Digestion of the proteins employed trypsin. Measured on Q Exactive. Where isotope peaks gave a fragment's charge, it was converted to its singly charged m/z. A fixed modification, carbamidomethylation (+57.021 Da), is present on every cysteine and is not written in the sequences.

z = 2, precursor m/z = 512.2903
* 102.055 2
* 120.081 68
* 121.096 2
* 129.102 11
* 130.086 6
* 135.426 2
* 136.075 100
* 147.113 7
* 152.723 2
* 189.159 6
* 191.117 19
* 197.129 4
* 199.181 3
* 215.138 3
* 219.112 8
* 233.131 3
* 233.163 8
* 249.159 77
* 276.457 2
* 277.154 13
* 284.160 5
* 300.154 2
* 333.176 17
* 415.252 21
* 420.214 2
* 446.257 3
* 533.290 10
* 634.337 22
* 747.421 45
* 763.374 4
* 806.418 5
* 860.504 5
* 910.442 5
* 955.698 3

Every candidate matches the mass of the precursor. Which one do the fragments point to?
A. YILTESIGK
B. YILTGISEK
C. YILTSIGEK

C: YILTSIGEK. b and y ions matched in the spectrum: 6 for A, 6 for B and 8 for C.

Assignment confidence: 99%
What each peak is:
  102.06 immonium E
  129.10 y1-H2O
  130.09 y1-NH3
  136.08 immonium Y
  147.11 y1
  197.13 internal-LT-H2O
  215.14 internal-LT
  249.16 a2
  277.15 b2
  300.15 internal-IGE
  333.18 y3
  415.25 internal-ILTS
  446.26 y4
  533.29 y5
  634.34 y6
  747.42 y7
  860.50 y8